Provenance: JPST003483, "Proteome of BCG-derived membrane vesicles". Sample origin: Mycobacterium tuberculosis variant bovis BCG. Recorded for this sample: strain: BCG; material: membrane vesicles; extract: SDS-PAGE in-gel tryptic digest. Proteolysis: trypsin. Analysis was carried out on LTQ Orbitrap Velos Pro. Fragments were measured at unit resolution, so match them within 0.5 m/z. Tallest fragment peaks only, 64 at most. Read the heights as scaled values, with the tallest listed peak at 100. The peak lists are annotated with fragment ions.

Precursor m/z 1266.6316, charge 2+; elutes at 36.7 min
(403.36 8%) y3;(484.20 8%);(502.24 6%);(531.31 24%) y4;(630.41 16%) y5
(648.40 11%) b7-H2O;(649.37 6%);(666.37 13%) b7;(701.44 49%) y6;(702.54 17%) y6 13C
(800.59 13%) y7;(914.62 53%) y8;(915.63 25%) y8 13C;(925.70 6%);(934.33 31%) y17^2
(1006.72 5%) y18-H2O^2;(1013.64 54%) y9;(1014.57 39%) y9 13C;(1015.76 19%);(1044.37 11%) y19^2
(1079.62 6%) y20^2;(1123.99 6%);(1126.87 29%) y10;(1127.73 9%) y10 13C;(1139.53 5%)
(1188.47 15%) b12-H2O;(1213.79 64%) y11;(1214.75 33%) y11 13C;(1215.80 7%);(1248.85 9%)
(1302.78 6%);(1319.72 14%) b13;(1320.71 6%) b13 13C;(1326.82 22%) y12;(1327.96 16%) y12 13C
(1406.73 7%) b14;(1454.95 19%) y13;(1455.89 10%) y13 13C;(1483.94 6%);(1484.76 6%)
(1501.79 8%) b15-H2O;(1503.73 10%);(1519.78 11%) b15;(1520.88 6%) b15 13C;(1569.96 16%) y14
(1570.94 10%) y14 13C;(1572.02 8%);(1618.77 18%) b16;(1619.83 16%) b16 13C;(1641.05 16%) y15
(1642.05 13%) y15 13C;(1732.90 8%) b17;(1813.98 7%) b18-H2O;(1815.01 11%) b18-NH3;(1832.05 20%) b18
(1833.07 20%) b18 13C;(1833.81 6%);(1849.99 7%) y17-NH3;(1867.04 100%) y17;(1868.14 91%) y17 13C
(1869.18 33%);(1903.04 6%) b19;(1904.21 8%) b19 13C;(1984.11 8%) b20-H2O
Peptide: SAESAGYPEADQLSIVNVAVQVER (very high)
Modified residues: none
Theoretical neutral mass: 2531.2504 Da
Mass error: -0.7 ppm